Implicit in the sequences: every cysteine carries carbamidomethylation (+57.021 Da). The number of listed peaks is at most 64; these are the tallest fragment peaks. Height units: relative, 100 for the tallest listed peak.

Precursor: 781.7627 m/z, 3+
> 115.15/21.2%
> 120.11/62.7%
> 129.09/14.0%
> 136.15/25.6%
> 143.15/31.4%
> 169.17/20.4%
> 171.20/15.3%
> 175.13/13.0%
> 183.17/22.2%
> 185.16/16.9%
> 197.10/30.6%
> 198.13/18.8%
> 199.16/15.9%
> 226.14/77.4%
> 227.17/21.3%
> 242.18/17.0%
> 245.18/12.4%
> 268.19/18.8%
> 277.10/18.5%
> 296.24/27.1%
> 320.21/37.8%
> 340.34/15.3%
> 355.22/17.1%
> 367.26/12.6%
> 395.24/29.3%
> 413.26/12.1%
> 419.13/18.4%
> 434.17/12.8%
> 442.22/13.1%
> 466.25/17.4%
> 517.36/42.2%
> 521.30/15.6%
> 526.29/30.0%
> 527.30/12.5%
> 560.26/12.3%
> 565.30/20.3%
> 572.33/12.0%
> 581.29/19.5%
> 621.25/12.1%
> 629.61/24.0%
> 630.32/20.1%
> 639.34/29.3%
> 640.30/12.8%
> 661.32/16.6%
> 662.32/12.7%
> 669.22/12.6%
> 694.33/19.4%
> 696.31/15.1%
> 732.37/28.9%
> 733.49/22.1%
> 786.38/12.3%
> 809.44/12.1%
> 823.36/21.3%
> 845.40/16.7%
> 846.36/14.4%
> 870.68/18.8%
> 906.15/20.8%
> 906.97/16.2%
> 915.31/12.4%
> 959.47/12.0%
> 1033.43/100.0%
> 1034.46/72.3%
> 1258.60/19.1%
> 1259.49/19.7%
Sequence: GLPVVVMIFEPQPLELFATDK
Conf.: 99%
Modified residues: none; Calculated mass: 2342.2596 Da; Bond coverage: 11 of 20; Observed mass: 2342.266 Da; Order not shown by the fragments: G1-L2, F9-E10, P11-Q12, P13-L14, E15-F17, A18-K21
Fragment matches: y4 at 434.17; y7 at 823.36; y9 at 1033.43; y9++ at 517.36; y11 at 1258.60; y11++ at 630.32; b2 at 171.20; b3 at 268.19; b4 at 367.26; b5 at 466.25; b6 at 565.30; b7 at 696.31; b8 at 809.44; y1-H2O at 129.09; a2 at 143.15; y5 or y10++ at 581.29; y6 or y12++ at 694.33; imm. F at 120.11; y9 iso1 at 1034.46

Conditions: Taxon: Salmonella phage SPN3US. Sample conditions: material: cells; medium: M9CA medium with glucose. Digestion of the proteins employed trypsin. Analysis was carried out on Orbitrap Fusion Lumos. Low-resolution MS/MS; allow 0.5 m/z on fragment masses.